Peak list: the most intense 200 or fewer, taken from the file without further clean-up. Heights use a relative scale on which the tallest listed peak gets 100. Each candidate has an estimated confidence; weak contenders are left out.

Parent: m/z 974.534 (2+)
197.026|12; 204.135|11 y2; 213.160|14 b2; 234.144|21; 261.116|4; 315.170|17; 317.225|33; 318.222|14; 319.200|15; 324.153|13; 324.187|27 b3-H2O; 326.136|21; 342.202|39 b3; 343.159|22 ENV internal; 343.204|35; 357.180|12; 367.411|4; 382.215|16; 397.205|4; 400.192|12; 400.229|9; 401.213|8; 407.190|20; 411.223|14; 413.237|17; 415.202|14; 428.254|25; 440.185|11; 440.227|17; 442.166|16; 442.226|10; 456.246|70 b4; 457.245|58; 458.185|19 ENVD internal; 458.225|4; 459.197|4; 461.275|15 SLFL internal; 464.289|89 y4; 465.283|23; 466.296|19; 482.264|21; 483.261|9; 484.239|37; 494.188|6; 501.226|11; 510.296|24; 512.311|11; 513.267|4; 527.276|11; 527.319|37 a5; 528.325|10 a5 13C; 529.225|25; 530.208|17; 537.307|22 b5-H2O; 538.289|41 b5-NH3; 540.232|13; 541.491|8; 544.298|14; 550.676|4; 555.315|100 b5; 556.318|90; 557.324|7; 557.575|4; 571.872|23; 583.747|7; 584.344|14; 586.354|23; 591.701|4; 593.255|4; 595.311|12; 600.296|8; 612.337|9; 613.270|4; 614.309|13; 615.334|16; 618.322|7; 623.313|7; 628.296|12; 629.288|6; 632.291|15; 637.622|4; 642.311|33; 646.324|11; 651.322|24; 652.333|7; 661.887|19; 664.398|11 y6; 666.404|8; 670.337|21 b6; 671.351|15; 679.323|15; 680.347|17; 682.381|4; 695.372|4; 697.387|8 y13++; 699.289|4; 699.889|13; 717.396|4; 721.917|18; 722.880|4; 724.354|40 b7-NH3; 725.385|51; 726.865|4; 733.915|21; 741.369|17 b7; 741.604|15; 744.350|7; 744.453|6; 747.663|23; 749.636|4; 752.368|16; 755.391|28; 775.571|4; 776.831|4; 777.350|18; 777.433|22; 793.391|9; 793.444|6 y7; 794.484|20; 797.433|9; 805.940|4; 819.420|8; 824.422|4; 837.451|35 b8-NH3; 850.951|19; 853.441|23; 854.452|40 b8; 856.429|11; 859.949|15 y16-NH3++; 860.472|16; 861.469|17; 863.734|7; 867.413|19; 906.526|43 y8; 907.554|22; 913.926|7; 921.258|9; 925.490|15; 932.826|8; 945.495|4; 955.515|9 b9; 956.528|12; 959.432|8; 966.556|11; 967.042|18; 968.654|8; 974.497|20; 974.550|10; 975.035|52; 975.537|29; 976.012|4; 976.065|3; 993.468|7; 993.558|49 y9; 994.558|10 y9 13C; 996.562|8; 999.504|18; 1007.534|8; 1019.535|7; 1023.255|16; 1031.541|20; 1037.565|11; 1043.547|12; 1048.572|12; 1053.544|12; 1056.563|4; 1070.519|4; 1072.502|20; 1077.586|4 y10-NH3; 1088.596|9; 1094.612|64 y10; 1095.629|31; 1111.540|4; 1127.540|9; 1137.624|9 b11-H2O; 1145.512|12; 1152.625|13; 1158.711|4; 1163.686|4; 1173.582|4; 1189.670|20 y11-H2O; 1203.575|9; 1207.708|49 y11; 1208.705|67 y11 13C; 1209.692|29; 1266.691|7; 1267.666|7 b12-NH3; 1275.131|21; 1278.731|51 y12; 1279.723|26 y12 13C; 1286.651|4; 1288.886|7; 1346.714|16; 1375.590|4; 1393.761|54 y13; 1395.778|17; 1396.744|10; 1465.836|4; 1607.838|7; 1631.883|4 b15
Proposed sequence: VIENVDALTSLESLFLGK
Confidence: 0.99
Lower-ranked matches: none close
Modified residues: none; Cleavages seen: 14 of 17; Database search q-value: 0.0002; Order not shown by the fragments: V1-I2, S13-L14, G17-K18

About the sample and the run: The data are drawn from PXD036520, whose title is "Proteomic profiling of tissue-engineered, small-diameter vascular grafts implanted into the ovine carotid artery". Organism(s): Ovis aries. Protein digestion was performed with trypsin. For these measurements the instrument was timsTOF Pro.